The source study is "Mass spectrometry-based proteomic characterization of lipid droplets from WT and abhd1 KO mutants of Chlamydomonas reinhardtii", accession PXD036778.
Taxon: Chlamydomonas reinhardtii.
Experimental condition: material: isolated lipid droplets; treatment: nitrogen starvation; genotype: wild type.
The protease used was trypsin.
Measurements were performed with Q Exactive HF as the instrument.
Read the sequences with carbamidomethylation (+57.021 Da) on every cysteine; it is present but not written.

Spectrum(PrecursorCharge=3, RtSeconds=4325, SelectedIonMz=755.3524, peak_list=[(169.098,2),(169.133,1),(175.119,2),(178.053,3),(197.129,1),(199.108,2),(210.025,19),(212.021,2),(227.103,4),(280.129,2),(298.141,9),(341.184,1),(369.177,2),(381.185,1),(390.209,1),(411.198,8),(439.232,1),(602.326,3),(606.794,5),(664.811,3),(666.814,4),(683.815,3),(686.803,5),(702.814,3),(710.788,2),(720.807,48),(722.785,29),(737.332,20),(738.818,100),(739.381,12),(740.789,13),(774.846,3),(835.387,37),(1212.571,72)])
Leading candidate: APEAPEPVTCPNFDHGAALDR
Estimated probability: 0.99
Monoisotopic mass: 2263.0328 Da | Error: +1.1 ppm | Protein match: Peptidase M20 dimerisation domain-containing protein (CHLRE_12g508500v5, A8IKB4) | Position in protein: 33-53 | Measured neutral mass: 2263.035 Da
Fragment matches: 1212.571: y(11), 835.387: y(15)^2+, 737.332: y(13)^2+, 739.381: y(7), 298.141: b(3), 606.794: y(11)^2+, 686.803: y(12)^2+, 227.103: internal-PE, 602.326: y(6), 169.098: b(2), 199.108: internal-PE-CO, 280.129: b(3)-H2O, 369.177: b(4), 175.119: y(1), 197.129: internal-PV, 341.184: a(4), 169.133: internal-PV-CO